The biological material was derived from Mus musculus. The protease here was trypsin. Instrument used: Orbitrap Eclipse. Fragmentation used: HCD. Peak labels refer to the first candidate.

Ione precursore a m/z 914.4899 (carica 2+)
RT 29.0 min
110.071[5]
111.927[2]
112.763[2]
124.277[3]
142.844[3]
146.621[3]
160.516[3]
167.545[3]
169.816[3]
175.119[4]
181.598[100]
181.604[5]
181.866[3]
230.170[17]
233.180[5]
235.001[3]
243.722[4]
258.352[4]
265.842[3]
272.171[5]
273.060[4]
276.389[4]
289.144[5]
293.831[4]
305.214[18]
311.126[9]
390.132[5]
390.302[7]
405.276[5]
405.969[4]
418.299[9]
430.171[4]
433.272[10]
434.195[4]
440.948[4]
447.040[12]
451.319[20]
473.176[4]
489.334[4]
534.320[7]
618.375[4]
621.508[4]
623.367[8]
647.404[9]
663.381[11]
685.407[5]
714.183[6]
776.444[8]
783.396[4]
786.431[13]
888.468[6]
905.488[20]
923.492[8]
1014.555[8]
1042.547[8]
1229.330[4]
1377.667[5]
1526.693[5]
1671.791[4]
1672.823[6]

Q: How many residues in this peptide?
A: It contains 10 residues.

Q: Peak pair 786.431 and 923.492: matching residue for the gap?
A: They sit 137.061 apart, and that matches histidine (H) (residue mass 137.059).

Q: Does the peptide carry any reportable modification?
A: Yes, it has a TMTpro tag on the N-terminus and a TMTpro tag on K10.

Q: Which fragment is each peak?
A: y1 = 451.319, y3 = 623.367, y4 = 786.431, y5 = 923.492, b1 = 433.272, b2 = 534.320, b3 = 647.404, b4 = 776.444, b5 = 905.488, b6 = 1042.547, b9 = 1377.667, b5-NH3 = 888.468, a1 = 405.276, a6 = 1014.555, internal-EHY = 430.171, internal-HYGD = 473.176, H immonium = 110.071, tag ion = 305.214

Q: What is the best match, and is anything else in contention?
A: (tmtpro)-QTLEEHYGDK(tmtpro)
Confidence: confident, 99%

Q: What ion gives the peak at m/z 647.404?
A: Assignment for m/z 647.404: b3, i.e. the first 3 residues (QTL), charge 1+.